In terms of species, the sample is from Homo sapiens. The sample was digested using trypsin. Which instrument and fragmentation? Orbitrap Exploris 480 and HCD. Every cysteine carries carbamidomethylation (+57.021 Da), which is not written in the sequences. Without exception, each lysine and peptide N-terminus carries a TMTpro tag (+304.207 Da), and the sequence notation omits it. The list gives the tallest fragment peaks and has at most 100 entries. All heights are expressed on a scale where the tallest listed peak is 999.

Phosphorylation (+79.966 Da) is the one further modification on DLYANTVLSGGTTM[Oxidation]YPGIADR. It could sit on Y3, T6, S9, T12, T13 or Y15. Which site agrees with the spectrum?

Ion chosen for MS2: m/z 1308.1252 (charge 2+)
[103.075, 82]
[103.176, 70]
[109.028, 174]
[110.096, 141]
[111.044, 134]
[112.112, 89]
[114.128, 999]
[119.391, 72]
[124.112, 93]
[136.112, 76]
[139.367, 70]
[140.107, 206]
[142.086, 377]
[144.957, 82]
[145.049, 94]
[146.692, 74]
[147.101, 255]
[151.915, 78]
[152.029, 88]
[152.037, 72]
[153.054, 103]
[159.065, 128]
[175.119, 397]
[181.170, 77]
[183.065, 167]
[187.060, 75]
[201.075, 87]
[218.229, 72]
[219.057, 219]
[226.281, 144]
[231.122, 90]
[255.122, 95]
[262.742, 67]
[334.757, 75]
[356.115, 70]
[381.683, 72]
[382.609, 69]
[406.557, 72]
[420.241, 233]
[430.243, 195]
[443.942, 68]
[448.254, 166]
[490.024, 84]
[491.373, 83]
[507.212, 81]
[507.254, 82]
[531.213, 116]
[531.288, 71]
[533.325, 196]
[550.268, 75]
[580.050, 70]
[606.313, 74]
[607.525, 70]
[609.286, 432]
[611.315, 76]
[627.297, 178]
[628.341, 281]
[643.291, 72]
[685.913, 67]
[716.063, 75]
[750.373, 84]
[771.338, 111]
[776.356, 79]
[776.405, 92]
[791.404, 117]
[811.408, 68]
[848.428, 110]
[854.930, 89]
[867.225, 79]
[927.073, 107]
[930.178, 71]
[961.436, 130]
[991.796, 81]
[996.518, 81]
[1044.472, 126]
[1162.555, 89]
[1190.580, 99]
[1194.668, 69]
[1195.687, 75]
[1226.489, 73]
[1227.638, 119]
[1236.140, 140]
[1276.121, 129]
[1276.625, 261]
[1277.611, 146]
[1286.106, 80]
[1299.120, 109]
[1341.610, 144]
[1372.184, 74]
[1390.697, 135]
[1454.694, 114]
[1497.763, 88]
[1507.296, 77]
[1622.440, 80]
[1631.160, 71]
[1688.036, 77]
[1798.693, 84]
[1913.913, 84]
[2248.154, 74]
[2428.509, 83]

Modified at Y3: DLY[Phospho]ANTVLSGGTTM[Oxidation]YPGIADR. Compatible with b_3 at 776.356 and b_5 at 961.436: Y3. Not compatible: T6. For b_5 at 961.436, y_13 at 1341.610 and y_14 at 1454.694, Y3 gives a match and placement on S9 gives none. The fragment evidence, b_5 at 961.436, y_13 at 1341.610 and y_14 at 1454.694, agrees with Y3 but not with T12.

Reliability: 99%
Peak identities: {"175.119": "y_1", "420.241": "b_1", "531.288": "y_5", "533.325": "b_2", "611.315": "y_6-NH3", "628.341": "y_6", "776.356": "b_3", "791.404": "y_7", "961.436": "b_5", "1044.472": "b_6-H2O", "1190.580": "y_12-CH4SO", "1276.121": "precursor-CH4SO^2+", "1276.625": "precursor-CH4SO^2+ isotope", "1277.611": "y_13-CH4SO", "1299.120": "precursor-H2O^2+", "1341.610": "y_13", "1390.697": "y_14-CH4SO", "1454.694": "y_14"}